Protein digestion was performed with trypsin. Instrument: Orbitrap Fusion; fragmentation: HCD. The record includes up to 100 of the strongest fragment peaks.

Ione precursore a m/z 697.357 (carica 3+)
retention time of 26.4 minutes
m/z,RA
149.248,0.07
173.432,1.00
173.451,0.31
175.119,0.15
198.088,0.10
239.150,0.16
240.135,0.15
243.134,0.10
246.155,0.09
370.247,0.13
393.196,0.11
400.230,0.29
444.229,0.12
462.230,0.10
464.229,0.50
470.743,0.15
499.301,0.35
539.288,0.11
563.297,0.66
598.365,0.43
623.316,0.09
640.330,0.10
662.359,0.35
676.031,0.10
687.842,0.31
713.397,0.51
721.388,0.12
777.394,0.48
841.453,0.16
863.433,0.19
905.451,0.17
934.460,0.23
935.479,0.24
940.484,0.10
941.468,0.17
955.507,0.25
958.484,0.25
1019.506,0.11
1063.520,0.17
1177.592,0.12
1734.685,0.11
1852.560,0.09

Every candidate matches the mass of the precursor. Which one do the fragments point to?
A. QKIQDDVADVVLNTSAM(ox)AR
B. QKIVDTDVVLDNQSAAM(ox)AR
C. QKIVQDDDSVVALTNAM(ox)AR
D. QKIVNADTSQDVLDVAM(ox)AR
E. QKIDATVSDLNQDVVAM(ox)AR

Candidate E, QKIDATVSDLNQDVVAM(ox)AR.

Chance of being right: 99%
Marked peaks:
mz,ion
175.119,y1
239.150,b2-H2O
240.135,b2-NH3
246.155,y2
370.247,b3
393.196,y3
400.230,y4-CH4SO
444.229,y8-H2O 2+
464.229,y4
470.743,b9-H2O 2+
499.301,y5-CH4SO
539.288,b5-NH3
563.297,y5
598.365,y6-CH4SO
640.330,b6-NH3
662.359,y6
713.397,y7-CH4SO
777.394,y7
841.453,y8-CH4SO
905.451,y8
940.484,b9-H2O
941.468,b9-NH3
958.484,b9